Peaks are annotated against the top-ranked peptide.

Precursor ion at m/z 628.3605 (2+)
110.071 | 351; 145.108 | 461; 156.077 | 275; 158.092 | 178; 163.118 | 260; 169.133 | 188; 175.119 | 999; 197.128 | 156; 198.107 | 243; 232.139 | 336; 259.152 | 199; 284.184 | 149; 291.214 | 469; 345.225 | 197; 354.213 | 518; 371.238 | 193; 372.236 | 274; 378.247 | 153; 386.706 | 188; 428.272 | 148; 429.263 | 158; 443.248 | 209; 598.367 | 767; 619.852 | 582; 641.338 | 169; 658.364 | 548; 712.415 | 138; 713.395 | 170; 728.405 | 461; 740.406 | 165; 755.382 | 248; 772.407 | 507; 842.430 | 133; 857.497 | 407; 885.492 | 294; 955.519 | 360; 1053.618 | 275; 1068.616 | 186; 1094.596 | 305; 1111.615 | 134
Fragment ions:
mz,ion
175.119,y1
371.238,y3
598.367,y5
713.395,y6
842.430,y7
955.519,y8
658.364,b4
772.407,b5
386.706,b5^2
885.492,b6
443.248,b6^2
158.092,y1-NH3
354.213,y3-NH3
641.338,b4-NH3
755.382,b5-NH3
857.497,a6
619.852,parent-NH3^2
169.133,int PV-CO
197.128,int PV
145.108,tag ion
Proposed sequence: [+144.1021]-RLEDNLPVR (confidence 90%)
Mods: an iTRAQ 4-plex tag on the N-terminus; Precursor mass error: -8.1 ppm; Cleavages seen: 7 of 8; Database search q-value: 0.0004; Species: Mus musculus; Measured neutral mass: 1254.706 Da

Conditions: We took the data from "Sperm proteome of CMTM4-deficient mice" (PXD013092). The origin of the sample is Mus musculus. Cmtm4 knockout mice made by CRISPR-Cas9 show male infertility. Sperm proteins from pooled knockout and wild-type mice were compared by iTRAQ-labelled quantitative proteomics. Conditions of this sample: material: sperm; itraq mix: Cmtm4 knockout and wild type. Cleavage enzyme: trypsin. Acquired on Q Exactive.